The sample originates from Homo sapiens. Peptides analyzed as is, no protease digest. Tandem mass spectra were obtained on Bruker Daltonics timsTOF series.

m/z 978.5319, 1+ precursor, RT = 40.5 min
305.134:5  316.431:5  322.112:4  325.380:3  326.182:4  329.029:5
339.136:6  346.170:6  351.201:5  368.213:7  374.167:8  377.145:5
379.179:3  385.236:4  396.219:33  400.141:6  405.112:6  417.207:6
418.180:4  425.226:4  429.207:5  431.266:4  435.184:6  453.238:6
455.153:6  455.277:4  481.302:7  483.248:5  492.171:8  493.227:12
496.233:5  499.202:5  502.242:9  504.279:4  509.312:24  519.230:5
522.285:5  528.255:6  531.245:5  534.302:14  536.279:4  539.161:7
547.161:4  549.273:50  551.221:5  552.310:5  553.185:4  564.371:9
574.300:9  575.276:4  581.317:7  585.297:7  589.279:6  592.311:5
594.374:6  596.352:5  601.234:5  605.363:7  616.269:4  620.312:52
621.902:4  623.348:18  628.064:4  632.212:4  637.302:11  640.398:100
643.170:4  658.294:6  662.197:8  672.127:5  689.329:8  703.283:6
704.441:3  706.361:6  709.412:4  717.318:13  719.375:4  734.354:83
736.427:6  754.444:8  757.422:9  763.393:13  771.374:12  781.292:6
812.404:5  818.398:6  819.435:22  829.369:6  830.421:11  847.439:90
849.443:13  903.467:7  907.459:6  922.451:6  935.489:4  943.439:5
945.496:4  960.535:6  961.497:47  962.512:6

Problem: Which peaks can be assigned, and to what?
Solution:
mz,ion
640.398,y6
754.444,y7
339.136,b3
549.273,b5
620.312,b6
734.354,b7
847.439,b8
418.180,b4-H2O
717.318,b7-NH3
830.421,b8-NH3
592.311,a6
706.361,a7
819.435,a8
961.497,parent-NH3
396.219,internal NPLA
509.312,internal PLANI
962.512,parent-NH3 isotope

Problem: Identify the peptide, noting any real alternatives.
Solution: {"SHNPLANIL": "99%"}

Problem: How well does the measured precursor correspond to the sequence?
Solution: The calculated value is m/z 978.5367, and the resulting error is -4.9 ppm.

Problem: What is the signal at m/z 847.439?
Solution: m/z: 847.439 | Ion: b8 | Description: the first 8 residues (SHNPLANI), charge 1+